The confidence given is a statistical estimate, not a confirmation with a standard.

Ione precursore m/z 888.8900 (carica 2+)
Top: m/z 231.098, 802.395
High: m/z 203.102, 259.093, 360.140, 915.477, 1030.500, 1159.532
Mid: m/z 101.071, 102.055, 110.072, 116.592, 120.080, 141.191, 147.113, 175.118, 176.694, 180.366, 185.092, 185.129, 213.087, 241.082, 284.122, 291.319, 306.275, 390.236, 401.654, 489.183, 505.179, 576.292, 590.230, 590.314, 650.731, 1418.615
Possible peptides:
#1 TEEEEEDLPDAQ[Deamidated]TAAK | secure
PTMs: deamidation on Q12; Mass error: +3.9 ppm; Share of listed intensity explained: 71%; Source protein: Regulator of G-protein signaling 10 (RGS10, O43665); Residues: 158-173; Protein's organism: Homo sapiens; Stretches of unproven order: T1-E2, P9-D10, A11-Q12, T13-A15
Peak assignments:
- 147.113: y1
- 390.236: y4
- 590.314: y6
- 802.395: y8
- 915.477: y9
- 1030.500: y10
- 231.098: b2
- 360.140: b3
- 489.183: b4
- 213.087: b2-18
- 203.102: a2
- 241.082: int. EE-18
- 259.093: int. EE
- 284.122: int. PDA
- 102.055: imm(E)

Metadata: The analysed material came from Homo sapiens. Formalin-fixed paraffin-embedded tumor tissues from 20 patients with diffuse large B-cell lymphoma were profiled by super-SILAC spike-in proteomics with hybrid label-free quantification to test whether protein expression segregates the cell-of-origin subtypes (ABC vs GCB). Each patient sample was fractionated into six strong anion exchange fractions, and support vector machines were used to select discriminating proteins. Recorded for this sample: material: formalin-fixed paraffin-embedded tumor tissue; clinical group: diffuse large B-cell lymphoma; mixed: patient tumor and super-SILAC cell line standard; extract: tryptic peptides, strong anion exchange fractionation. The proteins were cleaved with trypsin. The fragmentation method was HCD.